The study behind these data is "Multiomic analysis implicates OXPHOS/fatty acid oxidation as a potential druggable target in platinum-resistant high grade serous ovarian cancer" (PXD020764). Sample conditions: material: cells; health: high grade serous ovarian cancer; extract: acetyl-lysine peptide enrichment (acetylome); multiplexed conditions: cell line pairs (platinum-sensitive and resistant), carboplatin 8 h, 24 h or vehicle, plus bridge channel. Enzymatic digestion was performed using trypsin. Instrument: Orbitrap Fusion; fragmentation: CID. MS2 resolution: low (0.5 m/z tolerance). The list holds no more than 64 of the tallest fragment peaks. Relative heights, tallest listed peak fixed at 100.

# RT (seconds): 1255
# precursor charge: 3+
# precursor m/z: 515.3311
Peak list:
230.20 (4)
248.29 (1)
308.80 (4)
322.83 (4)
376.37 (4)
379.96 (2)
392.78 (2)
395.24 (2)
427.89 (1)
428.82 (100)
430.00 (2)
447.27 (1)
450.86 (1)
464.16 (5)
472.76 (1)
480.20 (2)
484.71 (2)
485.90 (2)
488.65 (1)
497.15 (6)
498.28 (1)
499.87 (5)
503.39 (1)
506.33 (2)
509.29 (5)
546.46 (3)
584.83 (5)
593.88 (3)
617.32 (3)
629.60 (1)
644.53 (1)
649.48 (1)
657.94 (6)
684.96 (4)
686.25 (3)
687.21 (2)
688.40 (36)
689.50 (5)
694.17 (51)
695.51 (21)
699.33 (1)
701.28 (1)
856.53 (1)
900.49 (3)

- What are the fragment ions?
  y(1)	376.37
y(2)	546.46
y(3)	617.32
y(4)	688.40
y(6)	900.49
b(2)++	322.83
b(4)++	428.82
b(5)++	464.16
b(6)++	499.87
b(7)++	584.83
y(4) isotope	689.50

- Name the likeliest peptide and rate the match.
  (+229.16)-GK(+229.16)PDAAK(+42.01)K(+229.16)
Confidence: 99%

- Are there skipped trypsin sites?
  No.

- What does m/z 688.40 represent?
  The ion at m/z 688.40 is y(4), corresponding to the last 4 residues (AAKK), charge 1+.

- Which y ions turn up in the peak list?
  y1, y2, y3, y4 and y6.

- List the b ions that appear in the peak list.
  b2, b4, b5, b6 and b7.